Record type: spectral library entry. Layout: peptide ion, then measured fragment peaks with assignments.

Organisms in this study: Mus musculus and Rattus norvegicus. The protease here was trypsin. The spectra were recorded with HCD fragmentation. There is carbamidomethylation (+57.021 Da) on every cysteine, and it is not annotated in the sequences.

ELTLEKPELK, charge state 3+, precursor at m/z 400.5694
101.072; 9% / 102.056; 12% <a(1)> / 120.081; 27% / 129.103; 100% <y(1)-H2O> / 130.087; 32% <y(1)-NH3>
136.076; 18% / 139.051; 22% / 141.067; 12% / 147.113; 48% <y(1)> / 175.120; 38%
183.077; 10% / 187.145; 89% / 197.129; 81% / 212.041; 22% / 213.088; 9%
215.140; 62% <a(2)> / 225.124; 15% <b(2)-H2O> / 227.103; 21% / 240.135; 28% / 243.136; 12% <b(2)>
243.651; 10% <y(4)^2+> / 260.198; 59% <y(2)> / 300.180; 76% / 302.780; 16% / 326.172; 14% <b(3)-H2O>
340.189; 15% <int PEL> / 363.213; 23% <y(6)-H2O^2+> / 371.232; 11% <y(3)-H2O> / 387.272; 33% / 393.253; 18%
428.762; 23% <y(7)^2+> / 468.283; 11% <y(4)-H2O> / 479.285; 11% <y(8)^2+> / 486.294; 66% <y(4)> / 502.300; 55%
570.329; 10% / 599.353; 55% / 614.388; 28% <y(5)> / 725.421; 12% <y(6)-H2O> / 743.431; 39% <y(6)>
Probability correct: 99%

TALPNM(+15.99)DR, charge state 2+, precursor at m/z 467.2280
101.072; 9% / 102.056; 5% / 110.072; 10% / 112.088; 3% <immonium R-NH3> / 120.082; 3%
129.067; 3% / 129.103; 15% / 130.087; 4% / 136.076; 4% / 145.098; 60% <a(2)>
147.113; 4% / 158.094; 3% <y(1)-NH3> / 173.093; 82% <b(2)> / 175.120; 25% <y(1)> / 201.125; 8%
212.104; 3% <int PN> / 241.157; 6% / 272.172; 8% / 286.178; 3% <b(3)> / 292.644; 10% <y(5)-CH4SO^2+>
302.772; 3% / 316.131; 6% <y(5)-NH3^2+> / 324.644; 52% <y(5)^2+> / 370.707; 4% / 371.208; 4%
381.186; 8% <y(6)^2+> / 437.184; 3% <y(3)> / 487.230; 7% <y(4)-CH4SO> / 551.226; 15% <y(4)> / 557.261; 5%
567.256; 4% / 584.281; 100% <y(5)-CH4SO> / 585.800; 5% / 586.301; 5% / 631.253; 4% <y(5)-NH3>
643.357; 3% / 648.279; 90% <y(5)> / 648.406; 3% / 697.363; 17% <y(6)-CH4SO> / 761.368; 11% <y(6)>
Probability correct: 98%

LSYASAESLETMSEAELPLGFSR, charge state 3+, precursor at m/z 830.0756
102.056; 6% <immonium E> / 104.054; 10% <immonium M> / 120.082; 3% <immonium F> / 136.076; 18% <immonium Y> / 173.129; 5% <a(2)>
175.120; 5% <y(1)> / 183.150; 6% <int LP-CO> / 199.072; 4% <int ES-H2O> / 201.088; 8% <int AE> / 201.124; 7% <b(2)>
211.145; 4% <int LP> / 217.083; 6% <int ES> / 243.134; 3% <int LE> / 262.152; 6% <y(2)> / 288.120; 6% <int SAE>
302.117; 4% / 322.142; 3% <int SYA> / 338.694; 12% <y(6)^2+> / 346.178; 8% <b(3)-H2O> / 364.188; 3% <b(3)>
435.225; 3% <b(4)> / 466.242; 16% <y(4)> / 579.330; 7% <y(5)> / 591.241; 3% / 658.373; 3% <y(6)-H2O>
659.358; 6% <y(6)-NH3> / 676.380; 100% <y(6)> / 722.337; 4% <b(7)> / 789.466; 24% <y(7)> / 791.338; 4%
809.373; 4% <b(8)> / 900.504; 3% <y(8)-H2O> / 904.440; 3% <b(9)-H2O> / 918.510; 23% <y(8)> / 989.546; 20% <y(9)>
1051.500; 4% <b(10)> / 1118.595; 6% <y(10)> / 1134.532; 4% <b(11)-H2O> / 1152.539; 3% <b(11)> / 1205.620; 10% <y(11)>
Probability correct: 99%

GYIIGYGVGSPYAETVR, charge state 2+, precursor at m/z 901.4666
129.103; 8% / 136.076; 38% <immonium Y> / 147.113; 8% / 159.093; 12% / 175.120; 19% <y(1)>
193.098; 29% <a(2)> / 199.181; 12% / 221.094; 56% <b(2)> / 278.115; 22% <int GYG> / 289.156; 16%
302.793; 17% / 334.178; 76% <b(3)> / 346.177; 8% / 363.203; 17% / 375.238; 12% <y(3)>
391.197; 25% <int IGYG> / 413.181; 8% / 441.176; 7% / 452.218; 9% / 462.269; 10%
504.280; 12% <b(5)> / 520.253; 12% / 526.271; 14% / 554.258; 11% / 680.868; 8%
693.343; 7% / 835.430; 51% <y(7)> / 922.471; 24% <y(8)> / 979.489; 100% <y(9)> / 1078.554; 27% <y(10)>
1079.570; 27% / 1135.579; 58% <y(11)> / 1136.578; 72% <y(11) isotope> / 1283.618; 9% / 1298.646; 21% <b(13)>
1299.631; 24% / 1338.641; 7% <y(13)-NH3> / 1355.666; 46% <y(13)> / 1356.662; 82% / 1469.743; 15%
Probability correct: 99%